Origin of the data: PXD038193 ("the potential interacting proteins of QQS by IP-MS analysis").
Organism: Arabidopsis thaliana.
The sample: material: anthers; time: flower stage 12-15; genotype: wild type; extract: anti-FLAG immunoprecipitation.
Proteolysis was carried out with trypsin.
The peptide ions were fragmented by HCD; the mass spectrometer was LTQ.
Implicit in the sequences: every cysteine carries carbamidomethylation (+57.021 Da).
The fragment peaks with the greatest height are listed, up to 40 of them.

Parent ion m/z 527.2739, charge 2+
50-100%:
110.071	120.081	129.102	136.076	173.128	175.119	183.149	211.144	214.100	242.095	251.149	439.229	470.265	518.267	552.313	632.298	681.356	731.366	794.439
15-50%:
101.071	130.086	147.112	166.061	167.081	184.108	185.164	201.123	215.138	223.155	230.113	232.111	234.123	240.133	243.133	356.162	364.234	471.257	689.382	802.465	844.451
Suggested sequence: QMIEIYTR
ID confidence: near certain
Chemical formula: C46H76N12O14S | Calculated mass: 1052.5325 Da | Share of listed intensity explained: 32% | Measured neutral mass: 1052.533 Da | Stretches of unproven order: Q1-M2, Y6-T7
Fragment ions:
681.356  y5
794.439  y6
175.119  y1
518.267  prec-H2O²⁺
552.313  y4
439.229  y3
136.076  imm Y
242.095  b2-H2O
101.071  a1
232.111  a2
356.162  b3-NH3